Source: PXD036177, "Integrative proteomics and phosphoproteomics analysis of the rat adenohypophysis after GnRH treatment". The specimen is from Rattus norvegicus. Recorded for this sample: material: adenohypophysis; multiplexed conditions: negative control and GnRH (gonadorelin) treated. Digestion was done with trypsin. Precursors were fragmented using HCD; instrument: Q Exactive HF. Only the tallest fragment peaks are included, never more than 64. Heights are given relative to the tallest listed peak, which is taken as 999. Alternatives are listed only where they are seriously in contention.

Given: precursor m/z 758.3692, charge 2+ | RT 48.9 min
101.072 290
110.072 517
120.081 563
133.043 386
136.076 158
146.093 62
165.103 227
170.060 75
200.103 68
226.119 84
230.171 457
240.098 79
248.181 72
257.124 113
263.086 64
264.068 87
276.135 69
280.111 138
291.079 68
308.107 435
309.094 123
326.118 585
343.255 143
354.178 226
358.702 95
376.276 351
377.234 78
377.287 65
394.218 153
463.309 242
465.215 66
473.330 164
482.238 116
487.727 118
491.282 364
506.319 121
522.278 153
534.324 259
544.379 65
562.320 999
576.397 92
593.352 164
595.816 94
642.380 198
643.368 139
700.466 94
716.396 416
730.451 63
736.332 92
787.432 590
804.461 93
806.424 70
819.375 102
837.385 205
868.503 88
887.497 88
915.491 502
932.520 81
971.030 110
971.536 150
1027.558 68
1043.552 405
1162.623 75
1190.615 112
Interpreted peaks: 326.12 (y2 +C(cam)F), 491.28 (b2 +(tmt)-FN), 562.32 (b3 +A), 716.40 (b5 +PG), 787.43 (b6 +A), 915.49 (b7 +Q), 1043.55 (b8 +Q), 1190.62 (b9 +F), 308.11 (y2-H2O), 534.32 (a3), 887.50 (a7), 1162.62 (a9), 226.12 (APG internal), 257.12 (GAQ internal), 354.18 (PGAQ internal), 482.24 (PGAQQ internal), 101.07 (imm(Q)), 120.08 (imm(F)), 133.04 (imm(C(cam))), 230.17 (intact tag)
Match: (tmt)-FNAPGAQQFC(cam)F [secure]
Modifications: a TMT 6/10/11-plex tag on the N-terminus and carbamidomethylation on C10
Molecular formula: C67[13C]4H99N16[15N]O18S
Matched intensity: 56%
Neutral mass: 1514.724 Da